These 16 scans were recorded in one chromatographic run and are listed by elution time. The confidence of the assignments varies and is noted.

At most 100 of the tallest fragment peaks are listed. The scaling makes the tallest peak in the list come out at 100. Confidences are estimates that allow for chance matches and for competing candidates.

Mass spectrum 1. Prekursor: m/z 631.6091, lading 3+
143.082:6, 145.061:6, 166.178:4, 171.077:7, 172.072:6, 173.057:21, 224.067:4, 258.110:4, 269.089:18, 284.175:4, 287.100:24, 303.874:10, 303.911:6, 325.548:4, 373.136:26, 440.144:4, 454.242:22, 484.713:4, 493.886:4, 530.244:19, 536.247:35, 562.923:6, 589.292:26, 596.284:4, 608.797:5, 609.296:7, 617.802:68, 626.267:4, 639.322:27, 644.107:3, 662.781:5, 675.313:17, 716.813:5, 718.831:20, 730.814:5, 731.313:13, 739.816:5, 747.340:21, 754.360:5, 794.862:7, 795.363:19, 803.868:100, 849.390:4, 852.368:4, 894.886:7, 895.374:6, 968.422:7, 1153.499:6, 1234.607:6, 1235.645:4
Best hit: DGNP[Oxidation]GSDGPP[Oxidation]GRDGQP[Oxidation]GHK
Chance of being right: 0.70
Interpreted peaks:
284.175 y2
454.242 y4
639.322 y6
754.360 y7
589.292 y11 2+
1234.607 y12
617.802 y12 2+
675.313 y13 2+
718.831 y14 2+
747.340 y15 2+
803.868 y16 2+
536.247 y16 3+
173.057 b2
287.100 b3
608.797 y12-H2O 2+
609.296 y12-NH3 2+
794.862 y16-H2O 2+
795.363 y16-NH3 2+
852.368 y17-NH3 2+
269.089 b3-H2O
440.144 b5-NH3
145.061 a2
143.082 internal P[Oxidation]G-CO
171.077 internal P[Oxidation]G
172.072 internal GN
258.110 internal P[Oxidation]GS
373.136 internal P[Oxidation]GSD
596.284 internal PP[Oxidation]GRDG

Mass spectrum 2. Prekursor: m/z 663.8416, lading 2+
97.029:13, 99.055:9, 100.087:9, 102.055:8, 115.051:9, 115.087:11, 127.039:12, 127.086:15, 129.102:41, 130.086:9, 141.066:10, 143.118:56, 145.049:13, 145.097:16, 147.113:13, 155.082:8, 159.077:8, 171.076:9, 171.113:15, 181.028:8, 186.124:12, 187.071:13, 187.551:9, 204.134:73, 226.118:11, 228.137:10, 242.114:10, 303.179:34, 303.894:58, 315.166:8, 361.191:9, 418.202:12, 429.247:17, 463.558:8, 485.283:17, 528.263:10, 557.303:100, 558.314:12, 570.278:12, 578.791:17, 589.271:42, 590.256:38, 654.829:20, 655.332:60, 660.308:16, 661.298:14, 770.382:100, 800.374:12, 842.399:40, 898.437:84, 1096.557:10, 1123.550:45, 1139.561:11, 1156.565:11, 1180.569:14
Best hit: GLTGRP[Oxidation]GDAGPQGK
Chance of being right: 0.70
Interpreted peaks:
147.113 y1
204.134 y2
429.247 y4
557.303 y6
842.399 y9
528.263 y11 2+
1156.565 y12
578.791 y12 2+
171.113 b2
485.283 b5
770.382 b8
898.437 b10
1123.550 b12
1180.569 b13
129.102 y1-H2O
130.086 y1-NH3
186.124 y2-H2O
315.166 y3-NH3
570.278 y12-NH3 2+
143.118 a2
654.829 p-H2O 2+
655.332 p-NH3 2+
127.086 internal GP-CO
141.066 internal TG-H2O
155.082 internal GP
159.077 internal TG
171.076 internal P[Oxidation]G
187.071 internal DA
226.118 internal PQ

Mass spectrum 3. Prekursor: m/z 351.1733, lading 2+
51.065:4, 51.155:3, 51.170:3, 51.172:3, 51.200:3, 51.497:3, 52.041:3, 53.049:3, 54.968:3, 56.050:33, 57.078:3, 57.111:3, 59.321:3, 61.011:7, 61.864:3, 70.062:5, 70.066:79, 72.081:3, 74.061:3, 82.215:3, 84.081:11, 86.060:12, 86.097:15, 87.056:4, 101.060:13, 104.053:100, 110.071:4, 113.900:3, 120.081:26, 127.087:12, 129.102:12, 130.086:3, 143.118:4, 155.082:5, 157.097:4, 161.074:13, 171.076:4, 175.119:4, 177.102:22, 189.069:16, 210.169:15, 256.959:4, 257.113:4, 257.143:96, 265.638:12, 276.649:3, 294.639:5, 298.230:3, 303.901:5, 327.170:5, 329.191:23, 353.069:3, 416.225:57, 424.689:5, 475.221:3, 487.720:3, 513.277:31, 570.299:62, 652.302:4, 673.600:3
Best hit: MGPSGPR
Chance of being right: 0.95
Interpreted peaks:
175.119 y1
329.191 y3
416.225 y4
513.277 y5
257.143 y5 2+
570.299 y6
189.069 b2
276.649 y6-H2O 2+
161.074 a2
127.087 internal GP-CO
155.082 internal GP
70.066 imm P
104.053 imm M

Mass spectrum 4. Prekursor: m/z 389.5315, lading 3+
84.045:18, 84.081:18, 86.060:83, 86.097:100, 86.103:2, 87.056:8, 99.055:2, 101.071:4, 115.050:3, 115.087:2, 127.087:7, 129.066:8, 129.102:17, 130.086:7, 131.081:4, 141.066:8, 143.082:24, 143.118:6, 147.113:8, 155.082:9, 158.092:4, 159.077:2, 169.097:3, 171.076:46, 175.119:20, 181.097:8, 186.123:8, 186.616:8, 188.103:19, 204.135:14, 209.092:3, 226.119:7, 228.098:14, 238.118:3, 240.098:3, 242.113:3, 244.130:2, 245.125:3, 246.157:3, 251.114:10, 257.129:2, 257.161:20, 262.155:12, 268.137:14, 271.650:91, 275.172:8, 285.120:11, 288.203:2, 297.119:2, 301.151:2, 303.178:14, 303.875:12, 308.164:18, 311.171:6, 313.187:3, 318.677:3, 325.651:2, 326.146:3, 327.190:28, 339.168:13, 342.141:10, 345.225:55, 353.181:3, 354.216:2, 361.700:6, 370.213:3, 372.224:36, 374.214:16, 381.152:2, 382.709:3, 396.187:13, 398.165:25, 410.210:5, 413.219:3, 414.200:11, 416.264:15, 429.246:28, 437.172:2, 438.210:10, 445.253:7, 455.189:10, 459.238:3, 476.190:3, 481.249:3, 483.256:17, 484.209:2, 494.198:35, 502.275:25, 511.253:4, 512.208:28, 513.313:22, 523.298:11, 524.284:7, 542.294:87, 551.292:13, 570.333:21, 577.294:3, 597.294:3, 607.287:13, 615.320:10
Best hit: GGP[Oxidation]GGP[Oxidation]GLP[Oxidation]GPAGK
Chance of being right: 0.85
Interpreted peaks:
147.113 y1
204.135 y2
275.172 y3
372.224 y4
186.616 y4 2+
429.246 y5
542.294 y6
271.650 y6 2+
115.050 b2
228.098 b3
285.120 b4
342.141 b5
455.189 b6
512.208 b7
129.102 y1-H2O
130.086 y1-NH3
186.123 y2-H2O
257.161 y3-H2O
354.216 y4-H2O
494.198 b7-H2O
607.287 b8-H2O
87.056 a2
226.119 internal GPA
339.168 internal P[Oxidation]GPA
396.187 internal P[Oxidation]GPAG
398.165 internal P[Oxidation]GGP[Oxidation]G
511.253 internal P[Oxidation]GGP[Oxidation]GL
84.081 imm K-NH3
86.097 imm L/I

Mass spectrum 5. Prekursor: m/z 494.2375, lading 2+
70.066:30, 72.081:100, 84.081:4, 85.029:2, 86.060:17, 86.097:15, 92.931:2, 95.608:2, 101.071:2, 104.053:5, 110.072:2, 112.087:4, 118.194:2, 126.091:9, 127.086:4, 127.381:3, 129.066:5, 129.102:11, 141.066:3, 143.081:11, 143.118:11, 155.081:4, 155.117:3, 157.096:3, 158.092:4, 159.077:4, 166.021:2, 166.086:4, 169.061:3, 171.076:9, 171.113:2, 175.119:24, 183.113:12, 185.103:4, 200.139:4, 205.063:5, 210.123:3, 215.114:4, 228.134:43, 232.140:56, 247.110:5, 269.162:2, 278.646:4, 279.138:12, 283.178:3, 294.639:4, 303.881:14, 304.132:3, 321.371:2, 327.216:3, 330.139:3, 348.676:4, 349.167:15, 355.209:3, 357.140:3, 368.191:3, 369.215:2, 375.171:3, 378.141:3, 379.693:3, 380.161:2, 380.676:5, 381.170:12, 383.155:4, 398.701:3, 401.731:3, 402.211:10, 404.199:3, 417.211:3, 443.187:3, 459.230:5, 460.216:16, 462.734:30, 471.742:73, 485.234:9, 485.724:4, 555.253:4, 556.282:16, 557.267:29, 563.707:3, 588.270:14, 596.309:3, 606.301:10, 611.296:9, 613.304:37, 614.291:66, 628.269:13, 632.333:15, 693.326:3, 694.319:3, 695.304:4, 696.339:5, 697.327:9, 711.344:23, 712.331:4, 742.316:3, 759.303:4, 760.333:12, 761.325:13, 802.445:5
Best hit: AGVM[Oxidation]GPP[Oxidation]GNR
Chance of being right: 0.65
Interpreted peaks:
175.119 y1
459.230 y4
556.282 y5
278.646 y5 2+
613.304 y6
760.333 y7
380.676 y7 2+
129.066 b2
228.134 b3
375.171 b4
158.092 y1-NH3
696.339 y7-CH4SO
348.676 y7-CH4SO 2+
210.123 b3-H2O
368.191 b5-CH4SO
101.071 a2
200.139 a3
485.234 p-H2O 2+
485.724 p-NH3 2+
304.132 internal GVM[Oxidation]
70.066 imm P
72.081 imm V
104.053 imm M
112.087 imm R-NH3

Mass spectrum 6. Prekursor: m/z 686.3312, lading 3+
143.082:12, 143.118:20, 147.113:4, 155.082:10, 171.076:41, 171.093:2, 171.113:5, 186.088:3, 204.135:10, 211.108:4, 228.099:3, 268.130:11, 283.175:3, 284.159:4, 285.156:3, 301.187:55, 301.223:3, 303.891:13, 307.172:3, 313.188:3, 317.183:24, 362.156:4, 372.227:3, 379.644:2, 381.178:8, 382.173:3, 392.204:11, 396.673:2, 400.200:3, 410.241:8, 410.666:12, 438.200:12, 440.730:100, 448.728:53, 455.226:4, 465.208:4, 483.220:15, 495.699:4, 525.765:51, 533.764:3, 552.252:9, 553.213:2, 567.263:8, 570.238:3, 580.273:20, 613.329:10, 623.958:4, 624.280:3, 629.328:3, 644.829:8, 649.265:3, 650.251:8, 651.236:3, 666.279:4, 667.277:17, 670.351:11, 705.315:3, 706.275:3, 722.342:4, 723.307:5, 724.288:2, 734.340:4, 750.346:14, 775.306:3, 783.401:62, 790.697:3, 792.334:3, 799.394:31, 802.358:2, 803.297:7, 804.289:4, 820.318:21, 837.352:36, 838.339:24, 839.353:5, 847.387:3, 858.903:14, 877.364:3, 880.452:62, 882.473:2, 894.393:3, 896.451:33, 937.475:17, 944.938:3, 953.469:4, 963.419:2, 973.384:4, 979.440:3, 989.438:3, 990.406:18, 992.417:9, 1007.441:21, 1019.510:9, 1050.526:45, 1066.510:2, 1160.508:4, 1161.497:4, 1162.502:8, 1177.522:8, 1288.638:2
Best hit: GLP[Oxidation]GPP[Oxidation]GNNGNP[Oxidation]GPP[Oxidation]GPSGAPGK
Chance of being right: 0.65
Interpreted peaks:
147.113 y1
204.135 y2
301.187 y3
372.227 y4
613.329 y7
307.172 y7 2+
670.351 y8
783.401 y9
392.204 y9 2+
880.452 y10
440.730 y10 2+
937.475 y11
1050.526 y12
525.765 y12 2+
858.903 y19 2+
171.113 b2
284.159 b3
722.342 b8
1007.441 b11
1177.522 b13
283.175 y3-H2O
705.315 b8-NH3
989.438 b11-H2O
1160.508 b13-NH3
143.118 a2
143.082 internal P[Oxidation]G-CO
155.082 internal GP
171.076 internal P[Oxidation]G
211.108 internal PP[Oxidation]
228.099 internal NP[Oxidation]
268.130 internal P[Oxidation]GP
381.178 internal P[Oxidation]GPP[Oxidation]
382.173 internal PP[Oxidation]GN
438.200 internal P[Oxidation]GPP[Oxidation]G
483.220 internal P[Oxidation]GPSGA

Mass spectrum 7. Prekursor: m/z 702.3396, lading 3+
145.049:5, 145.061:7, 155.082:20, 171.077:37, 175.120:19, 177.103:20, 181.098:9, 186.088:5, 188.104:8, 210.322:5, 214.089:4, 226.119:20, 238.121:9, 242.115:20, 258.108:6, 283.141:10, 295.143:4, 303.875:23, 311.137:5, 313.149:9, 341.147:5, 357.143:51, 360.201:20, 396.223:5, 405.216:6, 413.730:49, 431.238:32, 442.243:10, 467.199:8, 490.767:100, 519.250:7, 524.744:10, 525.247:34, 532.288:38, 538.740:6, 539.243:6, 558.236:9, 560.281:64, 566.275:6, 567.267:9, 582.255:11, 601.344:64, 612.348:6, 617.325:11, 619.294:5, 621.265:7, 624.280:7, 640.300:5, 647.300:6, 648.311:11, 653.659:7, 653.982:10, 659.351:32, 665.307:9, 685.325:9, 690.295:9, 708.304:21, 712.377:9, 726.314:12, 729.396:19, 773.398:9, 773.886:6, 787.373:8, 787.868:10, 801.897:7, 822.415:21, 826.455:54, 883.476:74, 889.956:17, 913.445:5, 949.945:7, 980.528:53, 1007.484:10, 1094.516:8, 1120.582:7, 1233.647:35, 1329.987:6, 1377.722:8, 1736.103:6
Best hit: GSPGADGPAGSP[Oxidation]GTPGPQGIAGQR
Chance of being right: 0.20
Other possibilities: GSP[Oxidation]GADGPAGSPGTPGPQGIAGQR 0.15
Interpreted peaks for the first candidate:
175.120 y1
360.201 y3
431.238 y4
601.344 y6
729.396 y7
826.455 y8
413.730 y8 2+
883.476 y9
442.243 y9 2+
980.528 y10
490.767 y10 2+
145.061 b2
242.115 b3
712.377 y7-NH3
405.216 y8-NH3 2+
532.288 y11-H2O 2+
1120.582 y12-H2O
1233.647 y13-H2O
617.325 y13-H2O 2+
773.398 y17-H2O 2+
773.886 y17-NH3 2+
801.897 y18-H2O 2+
621.265 b8-H2O
155.082 internal PG
171.077 internal P[Oxidation]G
186.088 internal QG
226.119 internal PQ
258.108 internal GSP[Oxidation]
283.141 internal GPQ
313.149 internal SPGA
341.147 internal PGAD
396.223 internal PQGI

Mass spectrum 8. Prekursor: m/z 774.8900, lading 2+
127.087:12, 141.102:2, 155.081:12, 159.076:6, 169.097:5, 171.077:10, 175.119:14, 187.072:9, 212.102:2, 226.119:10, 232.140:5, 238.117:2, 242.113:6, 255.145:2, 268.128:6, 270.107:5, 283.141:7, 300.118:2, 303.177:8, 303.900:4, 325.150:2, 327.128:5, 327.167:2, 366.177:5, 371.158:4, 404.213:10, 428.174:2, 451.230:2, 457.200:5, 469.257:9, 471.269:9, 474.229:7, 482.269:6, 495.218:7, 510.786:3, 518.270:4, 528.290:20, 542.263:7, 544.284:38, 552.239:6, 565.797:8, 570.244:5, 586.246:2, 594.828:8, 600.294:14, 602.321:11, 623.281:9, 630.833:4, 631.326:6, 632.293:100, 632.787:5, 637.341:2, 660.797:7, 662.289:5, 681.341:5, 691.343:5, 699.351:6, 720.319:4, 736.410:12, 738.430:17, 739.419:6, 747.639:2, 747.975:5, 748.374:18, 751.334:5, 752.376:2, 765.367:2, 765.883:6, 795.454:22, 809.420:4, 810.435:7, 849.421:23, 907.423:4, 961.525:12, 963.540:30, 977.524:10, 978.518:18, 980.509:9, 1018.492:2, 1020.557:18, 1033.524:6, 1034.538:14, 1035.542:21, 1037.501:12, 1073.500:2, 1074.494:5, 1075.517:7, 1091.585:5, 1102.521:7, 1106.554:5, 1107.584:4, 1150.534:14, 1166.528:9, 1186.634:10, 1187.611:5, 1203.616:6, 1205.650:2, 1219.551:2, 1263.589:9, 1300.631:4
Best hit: GETGP[Oxidation]AGPAGPIGPAGAR
Chance of being right: 0.75
Interpreted peaks:
175.119 y1
303.177 y3
471.269 y5
528.290 y6
738.430 y8
795.454 y9
963.540 y11
482.269 y11 2+
1020.557 y12
510.786 y12 2+
1091.585 y13
631.326 y15 2+
187.072 b2
586.246 b7
1187.611 y14-NH3
270.107 b3-H2O
327.128 b4-H2O
159.076 a2
765.883 p-H2O 2+
226.119 internal AGP
242.113 internal GP[Oxidation]A
283.141 internal GPAG

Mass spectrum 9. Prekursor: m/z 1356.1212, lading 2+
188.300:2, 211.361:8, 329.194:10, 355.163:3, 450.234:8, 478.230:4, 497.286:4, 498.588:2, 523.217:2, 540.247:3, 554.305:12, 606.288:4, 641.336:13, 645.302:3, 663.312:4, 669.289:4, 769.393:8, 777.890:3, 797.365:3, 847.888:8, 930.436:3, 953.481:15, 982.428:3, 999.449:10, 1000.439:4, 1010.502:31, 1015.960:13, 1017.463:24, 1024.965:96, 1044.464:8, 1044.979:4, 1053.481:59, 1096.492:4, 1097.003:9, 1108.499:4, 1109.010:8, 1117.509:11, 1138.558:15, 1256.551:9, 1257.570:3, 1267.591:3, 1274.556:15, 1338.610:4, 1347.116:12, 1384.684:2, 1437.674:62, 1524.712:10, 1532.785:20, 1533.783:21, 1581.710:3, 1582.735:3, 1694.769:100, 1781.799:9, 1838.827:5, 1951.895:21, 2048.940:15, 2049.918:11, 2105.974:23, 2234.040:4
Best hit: unidentified

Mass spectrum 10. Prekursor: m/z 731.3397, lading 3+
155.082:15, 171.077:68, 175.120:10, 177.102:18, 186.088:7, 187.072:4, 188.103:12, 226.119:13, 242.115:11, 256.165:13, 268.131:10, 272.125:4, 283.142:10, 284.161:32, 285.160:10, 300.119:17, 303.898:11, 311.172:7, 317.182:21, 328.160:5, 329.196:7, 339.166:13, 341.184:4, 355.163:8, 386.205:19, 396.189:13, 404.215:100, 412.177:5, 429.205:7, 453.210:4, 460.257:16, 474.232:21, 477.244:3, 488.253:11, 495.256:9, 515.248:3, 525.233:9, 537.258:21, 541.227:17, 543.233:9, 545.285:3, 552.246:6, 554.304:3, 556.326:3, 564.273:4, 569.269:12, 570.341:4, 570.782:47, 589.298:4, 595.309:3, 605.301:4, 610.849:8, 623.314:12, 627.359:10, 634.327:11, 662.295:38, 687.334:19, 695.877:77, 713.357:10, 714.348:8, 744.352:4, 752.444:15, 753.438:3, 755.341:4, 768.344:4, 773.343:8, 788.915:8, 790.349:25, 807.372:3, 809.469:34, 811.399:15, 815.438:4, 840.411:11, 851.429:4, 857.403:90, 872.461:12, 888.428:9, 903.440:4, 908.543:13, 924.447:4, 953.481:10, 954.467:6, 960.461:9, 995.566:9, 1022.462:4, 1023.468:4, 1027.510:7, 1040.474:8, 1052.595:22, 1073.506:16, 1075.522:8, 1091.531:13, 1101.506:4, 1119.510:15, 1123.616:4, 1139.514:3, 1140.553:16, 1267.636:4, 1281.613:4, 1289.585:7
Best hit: GPAGPP[Oxidation]GPP[Oxidation]GASGSP[Oxidation]GLQGMP[Oxidation]GER
Chance of being right: 0.50
Other possibilities: GPAGP[Oxidation]PGPP[Oxidation]GASGSP[Oxidation]GLQGMP[Oxidation]GER 0.10; GPAGPPGP[Oxidation]P[Oxidation]GASGSP[Oxidation]GLQGMP[Oxidation]GER 0.05
Interpreted peaks for the first candidate:
175.120 y1
474.232 y4
662.295 y6
790.349 y7
903.440 y8
960.461 y9
1073.506 y10
537.258 y10 2+
155.082 b2
226.119 b3
283.142 b4
888.428 b11
1119.510 b14
1289.585 b16
1101.506 b14-H2O

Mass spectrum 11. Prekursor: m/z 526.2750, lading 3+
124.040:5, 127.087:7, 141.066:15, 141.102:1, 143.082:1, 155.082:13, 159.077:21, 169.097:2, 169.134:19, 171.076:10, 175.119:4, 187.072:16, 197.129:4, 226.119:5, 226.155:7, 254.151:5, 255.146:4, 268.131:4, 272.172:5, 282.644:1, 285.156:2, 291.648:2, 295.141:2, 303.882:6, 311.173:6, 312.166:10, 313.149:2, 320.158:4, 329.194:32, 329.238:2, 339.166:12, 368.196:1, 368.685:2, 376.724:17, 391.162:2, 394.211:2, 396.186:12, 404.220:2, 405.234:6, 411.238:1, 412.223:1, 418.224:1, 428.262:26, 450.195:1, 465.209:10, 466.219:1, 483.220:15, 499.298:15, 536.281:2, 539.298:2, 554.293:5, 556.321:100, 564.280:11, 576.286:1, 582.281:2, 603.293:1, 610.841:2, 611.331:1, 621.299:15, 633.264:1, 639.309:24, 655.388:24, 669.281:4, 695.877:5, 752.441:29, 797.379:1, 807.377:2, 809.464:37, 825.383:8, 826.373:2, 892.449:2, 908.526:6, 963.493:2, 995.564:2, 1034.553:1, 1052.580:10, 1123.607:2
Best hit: GEP[Oxidation]GPAGSVGPVGAVGPR
Chance of being right: 0.70
Interpreted peaks:
175.119 y1
272.172 y2
329.194 y3
428.262 y4
499.298 y5
556.321 y6
655.388 y7
752.441 y8
376.724 y8 2+
809.464 y9
405.234 y9 2+
908.526 y10
995.564 y11
1052.580 y12
610.841 y14 2+
695.877 y16 2+
187.072 b2
669.281 b8
255.146 y2-NH3
312.166 y3-NH3
411.238 y4-NH3
539.298 y6-NH3
159.077 a2
127.087 internal GP-CO
141.102 internal PA-CO
143.082 internal P[Oxidation]G-CO
155.082 internal GP
169.097 internal PA
169.134 internal PV-CO
171.076 internal P[Oxidation]G
197.129 internal PV
226.119 internal GPA
254.151 internal VGP
268.131 internal P[Oxidation]GP
285.156 internal GAVG
311.173 internal GPVG
313.149 internal PAGS
339.166 internal P[Oxidation]GPA
396.186 internal P[Oxidation]GPAG
483.220 internal P[Oxidation]GPAGS

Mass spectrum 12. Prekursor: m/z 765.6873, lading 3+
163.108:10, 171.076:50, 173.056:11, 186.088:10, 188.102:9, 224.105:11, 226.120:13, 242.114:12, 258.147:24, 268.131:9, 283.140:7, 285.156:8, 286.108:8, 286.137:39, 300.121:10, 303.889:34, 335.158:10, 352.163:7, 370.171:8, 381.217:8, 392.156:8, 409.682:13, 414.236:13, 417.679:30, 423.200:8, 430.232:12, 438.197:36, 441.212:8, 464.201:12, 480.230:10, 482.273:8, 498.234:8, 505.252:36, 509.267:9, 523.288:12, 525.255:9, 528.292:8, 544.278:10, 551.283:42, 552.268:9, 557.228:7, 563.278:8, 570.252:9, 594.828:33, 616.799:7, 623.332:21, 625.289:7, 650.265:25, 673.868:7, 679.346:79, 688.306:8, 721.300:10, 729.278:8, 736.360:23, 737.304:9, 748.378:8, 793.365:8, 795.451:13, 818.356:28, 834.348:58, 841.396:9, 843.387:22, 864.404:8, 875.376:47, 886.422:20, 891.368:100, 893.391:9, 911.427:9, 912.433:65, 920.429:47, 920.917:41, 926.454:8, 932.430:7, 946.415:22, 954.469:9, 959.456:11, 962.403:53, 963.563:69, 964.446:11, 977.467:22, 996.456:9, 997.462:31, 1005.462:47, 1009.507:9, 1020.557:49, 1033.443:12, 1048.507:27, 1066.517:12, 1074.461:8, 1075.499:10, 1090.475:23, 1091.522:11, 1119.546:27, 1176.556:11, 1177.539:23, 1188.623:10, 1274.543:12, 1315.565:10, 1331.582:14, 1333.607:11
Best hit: unidentified

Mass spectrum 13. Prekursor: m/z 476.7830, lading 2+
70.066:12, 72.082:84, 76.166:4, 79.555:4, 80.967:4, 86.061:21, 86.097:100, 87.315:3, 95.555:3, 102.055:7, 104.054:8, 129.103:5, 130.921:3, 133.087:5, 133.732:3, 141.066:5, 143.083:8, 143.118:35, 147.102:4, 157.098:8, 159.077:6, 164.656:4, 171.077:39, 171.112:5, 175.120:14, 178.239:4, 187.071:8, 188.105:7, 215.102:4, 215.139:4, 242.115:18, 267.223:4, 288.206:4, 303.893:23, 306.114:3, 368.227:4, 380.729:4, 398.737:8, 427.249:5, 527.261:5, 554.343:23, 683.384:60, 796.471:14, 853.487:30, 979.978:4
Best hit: VGIEH[Oxidation]LLR
Chance of being right: 0.75
Interpreted peaks:
175.120 y1
288.206 y2
554.343 y4
683.384 y5
796.471 y6
398.737 y6 2+
853.487 y7
427.249 y7 2+
157.098 b2
380.729 b7-H2O 2+
129.103 a2
143.118 internal GI-CO
171.112 internal GI
72.082 imm V
86.097 imm L/I
102.055 imm E

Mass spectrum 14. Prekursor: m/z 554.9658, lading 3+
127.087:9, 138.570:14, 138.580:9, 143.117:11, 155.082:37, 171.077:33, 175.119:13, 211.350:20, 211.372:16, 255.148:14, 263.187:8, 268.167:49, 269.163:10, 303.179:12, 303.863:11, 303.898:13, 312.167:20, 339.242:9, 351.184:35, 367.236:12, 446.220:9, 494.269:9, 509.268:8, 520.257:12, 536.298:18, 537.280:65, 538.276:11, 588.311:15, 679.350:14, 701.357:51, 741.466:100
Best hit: GLP[Oxidation]GPAGLP[Oxidation]GIP[Oxidation]GIDGAR
Chance of being right: 0.35
Interpreted peaks:
175.119 y1
303.179 y3
588.311 y6
701.357 y7
351.184 y7 2+
509.268 b6
143.117 a2

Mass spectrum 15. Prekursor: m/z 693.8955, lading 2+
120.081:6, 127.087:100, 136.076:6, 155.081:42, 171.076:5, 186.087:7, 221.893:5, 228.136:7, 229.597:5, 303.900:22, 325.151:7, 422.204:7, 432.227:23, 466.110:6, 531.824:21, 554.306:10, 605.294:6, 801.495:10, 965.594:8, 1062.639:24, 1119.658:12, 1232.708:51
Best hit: GPP[Oxidation]GPPPLILPGMK
Chance of being right: 0.40
Interpreted peaks:
432.227 y4
965.594 y9
1062.639 y10
531.824 y10 2+
1119.658 y11
1232.708 y12
155.081 b2
325.151 b4
422.204 b5
127.087 a2
171.076 internal P[Oxidation]G

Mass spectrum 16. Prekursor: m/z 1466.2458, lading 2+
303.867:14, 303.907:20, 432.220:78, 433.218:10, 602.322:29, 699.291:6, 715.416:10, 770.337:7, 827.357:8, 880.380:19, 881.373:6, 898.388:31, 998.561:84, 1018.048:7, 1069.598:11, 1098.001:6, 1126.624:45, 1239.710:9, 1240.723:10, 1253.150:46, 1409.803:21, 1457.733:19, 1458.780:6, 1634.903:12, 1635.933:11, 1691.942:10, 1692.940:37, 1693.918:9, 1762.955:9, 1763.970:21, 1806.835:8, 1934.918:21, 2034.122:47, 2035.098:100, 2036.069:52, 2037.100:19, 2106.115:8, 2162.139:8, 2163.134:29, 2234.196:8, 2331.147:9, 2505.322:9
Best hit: GPSGEP[Oxidation]GTAGAP[Oxidation]GTAGPQGLLGAP[Oxidation]GILGLP[Oxidation]GSR
Chance of being right: 0.35
Interpreted peaks:
432.220 y4
602.322 y6
715.416 y7
998.561 y10
1069.598 y11
1126.624 y12
1239.710 y13
1409.803 y15
1634.903 y17
1691.942 y18
1762.955 y19
2034.122 y22
2162.139 y24
699.291 b8
770.337 b9
827.357 b10
898.388 b11
880.380 b11-H2O
1457.733 p-NH3 2+
1240.723 y13 isotope

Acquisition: This sample is of Mus musculus origin. Conditions of this sample: strain: C57BL/6J; genotype: wild type; material: peritoneum; site: distant wound; treatment: surface matrix labeling with NHS-biotin and distant injury; time: 24 hours post injury; extract: streptavidin pulldown of biotin-labeled matrix. Proteolysis: trypsin. Mass spectrometer: Q Exactive HF. Fragmentation method: HCD.